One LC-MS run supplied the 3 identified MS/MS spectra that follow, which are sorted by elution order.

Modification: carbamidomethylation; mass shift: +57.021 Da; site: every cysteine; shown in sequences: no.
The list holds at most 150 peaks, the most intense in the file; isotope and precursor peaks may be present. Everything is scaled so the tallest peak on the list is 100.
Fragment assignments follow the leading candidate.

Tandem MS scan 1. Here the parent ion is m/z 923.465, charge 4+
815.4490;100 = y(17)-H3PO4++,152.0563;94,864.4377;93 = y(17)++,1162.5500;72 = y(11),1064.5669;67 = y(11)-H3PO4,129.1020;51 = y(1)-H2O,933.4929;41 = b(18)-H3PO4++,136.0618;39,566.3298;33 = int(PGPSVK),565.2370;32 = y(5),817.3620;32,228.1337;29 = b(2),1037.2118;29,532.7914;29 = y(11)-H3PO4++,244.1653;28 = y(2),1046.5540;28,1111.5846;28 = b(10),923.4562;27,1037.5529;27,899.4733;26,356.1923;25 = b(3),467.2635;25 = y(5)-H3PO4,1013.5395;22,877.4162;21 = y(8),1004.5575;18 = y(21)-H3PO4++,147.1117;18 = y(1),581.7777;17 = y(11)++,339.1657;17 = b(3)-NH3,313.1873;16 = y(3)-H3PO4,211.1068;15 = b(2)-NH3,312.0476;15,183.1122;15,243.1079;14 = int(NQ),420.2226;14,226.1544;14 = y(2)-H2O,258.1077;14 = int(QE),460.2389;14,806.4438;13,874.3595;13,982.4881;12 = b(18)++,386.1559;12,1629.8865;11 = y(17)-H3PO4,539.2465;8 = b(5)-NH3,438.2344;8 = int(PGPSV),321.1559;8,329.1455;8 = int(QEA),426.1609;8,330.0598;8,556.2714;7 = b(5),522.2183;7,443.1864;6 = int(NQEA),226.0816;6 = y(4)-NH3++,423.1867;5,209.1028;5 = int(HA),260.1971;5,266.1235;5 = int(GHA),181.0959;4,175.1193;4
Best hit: LNQEALQTGRPLS(+79.97)PIGHAPGPSVKPTSPSKPGS(+79.97)PK (90%)
Order not shown by the fragments: L1-N2, E4-A5, L6-R10, P11-A18, P19-K24, P25-S27, P28-K30, P31-S33

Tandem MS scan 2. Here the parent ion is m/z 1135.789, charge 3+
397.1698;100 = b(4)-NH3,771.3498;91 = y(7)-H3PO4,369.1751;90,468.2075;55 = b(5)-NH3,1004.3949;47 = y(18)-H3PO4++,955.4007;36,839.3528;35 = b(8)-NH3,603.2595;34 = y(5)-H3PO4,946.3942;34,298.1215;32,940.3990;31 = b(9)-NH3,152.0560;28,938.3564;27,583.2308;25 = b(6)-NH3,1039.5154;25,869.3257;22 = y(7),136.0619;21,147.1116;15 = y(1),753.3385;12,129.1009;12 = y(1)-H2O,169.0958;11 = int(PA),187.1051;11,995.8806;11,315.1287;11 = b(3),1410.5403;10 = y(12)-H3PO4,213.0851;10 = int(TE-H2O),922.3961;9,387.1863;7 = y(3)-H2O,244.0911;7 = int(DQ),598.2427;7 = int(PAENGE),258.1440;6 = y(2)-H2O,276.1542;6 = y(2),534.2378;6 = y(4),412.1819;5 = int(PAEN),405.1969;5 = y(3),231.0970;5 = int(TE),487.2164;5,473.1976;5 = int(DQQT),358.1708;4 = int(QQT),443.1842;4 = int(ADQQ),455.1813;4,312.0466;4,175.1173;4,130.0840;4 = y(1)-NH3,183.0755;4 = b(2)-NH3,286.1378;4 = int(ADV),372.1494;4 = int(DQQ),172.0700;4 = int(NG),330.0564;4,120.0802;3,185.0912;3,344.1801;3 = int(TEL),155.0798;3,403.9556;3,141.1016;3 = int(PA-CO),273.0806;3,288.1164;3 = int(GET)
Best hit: QADVADQQTTELPAENGETENQS(+79.97)PAS(+79.97)EEEK (90%)
Order not shown by the fragments: Q1-D3, V4-S23, P24-S26

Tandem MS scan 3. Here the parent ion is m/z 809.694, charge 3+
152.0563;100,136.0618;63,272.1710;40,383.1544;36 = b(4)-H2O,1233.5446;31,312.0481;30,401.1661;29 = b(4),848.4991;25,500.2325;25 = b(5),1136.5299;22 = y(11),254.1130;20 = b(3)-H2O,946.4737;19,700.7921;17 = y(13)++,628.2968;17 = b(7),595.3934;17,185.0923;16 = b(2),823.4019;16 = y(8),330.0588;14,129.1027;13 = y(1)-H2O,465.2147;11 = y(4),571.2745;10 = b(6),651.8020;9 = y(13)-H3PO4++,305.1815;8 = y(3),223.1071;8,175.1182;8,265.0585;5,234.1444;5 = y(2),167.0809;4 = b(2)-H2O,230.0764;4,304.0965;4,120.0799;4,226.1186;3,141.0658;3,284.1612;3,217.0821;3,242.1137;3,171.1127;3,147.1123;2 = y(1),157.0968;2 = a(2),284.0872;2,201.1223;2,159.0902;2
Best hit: (+42.01)-AASEVAGLGAGTPS(+79.97)PSESSALCASK (98%)
Order not shown by the fragments: A1-A2, S3-E4, L8-T12, P13-S14, P15-E17, S18-L21

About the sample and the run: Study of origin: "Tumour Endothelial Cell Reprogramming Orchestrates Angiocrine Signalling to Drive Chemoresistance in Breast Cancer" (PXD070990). The origin of the sample is Mus musculus. Experimental condition: strain: MMTV-PyMT tumour-derived cancer cells; material: cultured tumour epithelial cells; time: 2 days; extract: phosphopeptides (TiO2 enrichment). The protein sample was treated with trypsin for digestion. Instrument of acquisition: Q Exactive.